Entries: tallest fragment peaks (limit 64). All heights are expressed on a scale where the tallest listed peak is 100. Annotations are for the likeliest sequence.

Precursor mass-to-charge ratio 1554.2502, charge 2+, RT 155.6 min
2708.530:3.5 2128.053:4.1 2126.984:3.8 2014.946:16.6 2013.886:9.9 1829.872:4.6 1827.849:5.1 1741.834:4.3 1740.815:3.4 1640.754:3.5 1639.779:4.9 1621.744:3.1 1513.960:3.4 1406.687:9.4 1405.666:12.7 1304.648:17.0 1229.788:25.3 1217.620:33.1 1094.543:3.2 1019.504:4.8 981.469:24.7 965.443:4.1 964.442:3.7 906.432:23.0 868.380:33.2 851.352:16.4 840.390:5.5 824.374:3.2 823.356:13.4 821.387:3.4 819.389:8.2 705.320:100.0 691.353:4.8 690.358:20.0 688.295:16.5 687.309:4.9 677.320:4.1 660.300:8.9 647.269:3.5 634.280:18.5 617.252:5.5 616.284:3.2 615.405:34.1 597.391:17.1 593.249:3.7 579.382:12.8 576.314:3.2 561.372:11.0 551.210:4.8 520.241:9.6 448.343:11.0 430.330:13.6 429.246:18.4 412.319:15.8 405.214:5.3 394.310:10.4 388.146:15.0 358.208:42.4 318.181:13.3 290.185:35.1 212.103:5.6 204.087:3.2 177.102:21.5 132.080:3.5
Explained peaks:
m/z 358.208: y3 +PNK
m/z 429.246: y4 +A
m/z 576.314: y5 +F
m/z 690.358: y7 +GG
m/z 819.389: y8 +E
m/z 906.432: y9 +S
m/z 1019.504: y10 +L
m/z 1217.620: y12 +PT
m/z 1304.648: y13 +S
m/z 1639.779: y16 +SFT
m/z 1740.815: y17 +T
m/z 1827.849: y18 +S
m/z 318.181: b2 +[Carbamidomethyl]-FL
m/z 405.214: b3 +S
m/z 520.241: b4 +D
m/z 634.280: b5 +N
m/z 705.320: b6 +A
m/z 868.380: b7 +Y
m/z 981.469: b8 +L
m/z 1094.543: b9 +L
m/z 616.284: b5-H2O
m/z 617.252: b5-NH3
m/z 687.309: b6-H2O
m/z 688.295: b6-NH3
m/z 851.352: b7-NH3
m/z 964.442: b8-NH3
m/z 177.102: a1
m/z 290.185: a2
m/z 677.320: a6
m/z 840.390: a7
m/z 212.103: internal PN
m/z 388.146: internal SDNA
m/z 965.443: b8-NH3 iso1
Candidate peptides:
- [Carbamidomethyl]-FLSDNAYLLGESTSFTSPTLSEGGFAPNK | 0.70

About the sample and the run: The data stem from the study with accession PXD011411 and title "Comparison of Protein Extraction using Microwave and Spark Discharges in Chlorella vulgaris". organism=Chlorella vulgaris. Recorded for this sample: material: whole cells; treatment: spark discharge; extract: pellet; time: directly processed. Digest: trypsin. The instrument was Q Exactive, and the fragmentation method was HCD.